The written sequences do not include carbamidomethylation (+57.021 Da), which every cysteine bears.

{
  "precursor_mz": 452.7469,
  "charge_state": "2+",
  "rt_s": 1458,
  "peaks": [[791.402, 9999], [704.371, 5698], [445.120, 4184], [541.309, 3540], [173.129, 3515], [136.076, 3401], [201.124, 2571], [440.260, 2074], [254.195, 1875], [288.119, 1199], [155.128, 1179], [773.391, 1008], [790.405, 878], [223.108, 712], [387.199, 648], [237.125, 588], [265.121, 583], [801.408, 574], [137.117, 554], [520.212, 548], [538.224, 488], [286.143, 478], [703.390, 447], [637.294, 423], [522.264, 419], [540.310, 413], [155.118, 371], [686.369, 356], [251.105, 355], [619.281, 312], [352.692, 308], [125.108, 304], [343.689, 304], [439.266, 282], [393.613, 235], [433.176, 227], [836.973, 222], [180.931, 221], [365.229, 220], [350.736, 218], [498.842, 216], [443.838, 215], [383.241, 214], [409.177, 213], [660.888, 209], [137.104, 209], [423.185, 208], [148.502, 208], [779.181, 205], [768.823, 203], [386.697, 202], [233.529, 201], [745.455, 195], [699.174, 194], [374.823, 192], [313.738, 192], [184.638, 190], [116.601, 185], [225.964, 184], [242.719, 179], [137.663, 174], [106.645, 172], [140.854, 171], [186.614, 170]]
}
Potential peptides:
  LSYTGEVK(+8) [firm, 99%]
Modifications: a heavy SILAC label on K8
Chemical formula: C34[13C]6H65N7[15N]2O14
Precursor error: -0.1 ppm
Bonds covered: 7 of 7
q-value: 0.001
From protein: Transaldolase B (talB, P0A871)
Position in protein: 263-270
Precursor neutral mass: 903.479 Da
Residues whose order the peaks leave open: none
Labelled peaks: 136.076 [imm. Y]; 137.117 [y1-H2O]; 155.128 [y1]; 173.129 [a2]; 201.124 [b2]; 223.108 [internal-SY-CO]; 237.125 [internal-YT-CO]; 251.105 [internal-SY]; 254.195 [y2]; 265.121 [internal-YT]; 288.119 [internal-TGE]; 343.689 [y6-H2O^2]; 352.692 [y6^2]; 365.229 [y3-H2O]; 383.241 [y3]; 387.199 [y7-H2O^2]; 440.260 [y4]; 522.264 [b5]; 541.309 [y5]; 686.369 [y6-H2O]; 704.371 [y6]; 773.391 [y7-H2O]; 791.402 [y7]

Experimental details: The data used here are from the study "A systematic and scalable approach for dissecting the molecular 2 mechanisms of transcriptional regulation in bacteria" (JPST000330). Organism: Escherichia coli. SILAC-labelled E. coli lysates were enriched for proteins binding immobilised promoter DNA versus scrambled DNA, digested and analysed by LC-MS/MS on an LTQ Orbitrap Elite. Digestion: trypsin. Instrument used: LTQ Orbitrap Elite. Fragmentation used: HCD.